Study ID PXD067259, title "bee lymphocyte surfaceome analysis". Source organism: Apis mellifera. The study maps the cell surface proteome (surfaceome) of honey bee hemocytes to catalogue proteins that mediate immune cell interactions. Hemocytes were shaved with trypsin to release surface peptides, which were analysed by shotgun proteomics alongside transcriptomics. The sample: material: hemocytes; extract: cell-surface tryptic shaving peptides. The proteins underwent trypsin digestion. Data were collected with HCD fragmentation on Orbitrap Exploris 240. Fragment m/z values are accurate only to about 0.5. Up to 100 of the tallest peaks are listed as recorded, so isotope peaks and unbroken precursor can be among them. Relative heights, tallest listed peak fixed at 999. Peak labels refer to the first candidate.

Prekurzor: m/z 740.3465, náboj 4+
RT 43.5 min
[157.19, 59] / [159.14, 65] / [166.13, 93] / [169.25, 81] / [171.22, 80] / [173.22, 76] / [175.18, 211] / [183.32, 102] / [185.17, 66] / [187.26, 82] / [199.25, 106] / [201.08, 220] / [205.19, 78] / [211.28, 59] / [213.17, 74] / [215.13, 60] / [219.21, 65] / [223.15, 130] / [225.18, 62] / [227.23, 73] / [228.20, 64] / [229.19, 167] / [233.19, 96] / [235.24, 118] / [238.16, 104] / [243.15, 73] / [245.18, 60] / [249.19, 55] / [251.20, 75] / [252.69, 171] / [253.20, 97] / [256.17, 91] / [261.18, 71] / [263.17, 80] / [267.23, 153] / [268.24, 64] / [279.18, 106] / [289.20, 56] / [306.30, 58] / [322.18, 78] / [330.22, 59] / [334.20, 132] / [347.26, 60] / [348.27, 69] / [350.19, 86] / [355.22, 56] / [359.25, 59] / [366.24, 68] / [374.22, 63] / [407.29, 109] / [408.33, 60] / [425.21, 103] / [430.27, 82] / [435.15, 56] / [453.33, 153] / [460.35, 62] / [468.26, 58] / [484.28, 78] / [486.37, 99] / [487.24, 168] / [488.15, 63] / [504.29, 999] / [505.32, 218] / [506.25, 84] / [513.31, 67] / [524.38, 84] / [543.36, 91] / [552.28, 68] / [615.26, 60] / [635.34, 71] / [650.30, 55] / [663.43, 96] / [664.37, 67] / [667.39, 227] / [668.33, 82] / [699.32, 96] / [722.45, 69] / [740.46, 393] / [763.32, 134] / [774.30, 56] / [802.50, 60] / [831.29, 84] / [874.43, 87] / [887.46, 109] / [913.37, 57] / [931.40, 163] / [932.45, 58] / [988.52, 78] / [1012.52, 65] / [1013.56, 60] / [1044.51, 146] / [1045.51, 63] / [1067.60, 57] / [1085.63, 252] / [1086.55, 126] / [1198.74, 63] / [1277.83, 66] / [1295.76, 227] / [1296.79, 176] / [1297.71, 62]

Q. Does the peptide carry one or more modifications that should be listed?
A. Yes, the peptide is modified: oxidation on M5.

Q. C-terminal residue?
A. Arginine (R).

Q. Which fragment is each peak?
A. 504.29 is y4, 1085.63 is y9, 1295.76 is y11, 667.39 is y5, 201.08 is b2, 505.32 is y4 isotope, 175.18 is y1, 1296.79 is y11 isotope, 252.69 is y4²⁺, 487.24 is y4-NH3, 931.40 is b9-H2O, 763.32 is b7, 334.20 is y5²⁺, 1086.55 is y9 isotope, 407.29 is y3, 887.46 is y7, 543.36 is y9²⁺, 874.43 is y15²⁺, 831.29 is y14²⁺, 430.27 is b4, 668.33 is y5 isotope, 988.52 is y8, 173.22 is a2, 488.15 is y4-NH3 isotope, 1198.74 is y10, 157.19 is y1-H2O, 306.30 is y2, 1067.60 is y9-H2O

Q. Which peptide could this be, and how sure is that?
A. LSNDM[+15.9949]GEVSYVSLDHPIPTGYYPTMR
Reliability: confident, 99%
Alternatives: none in contention

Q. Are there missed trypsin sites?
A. No site was missed.

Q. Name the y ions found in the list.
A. y1, y2, y3, y4, y5, y7, y8, y9, y10, y11, y14 and y15.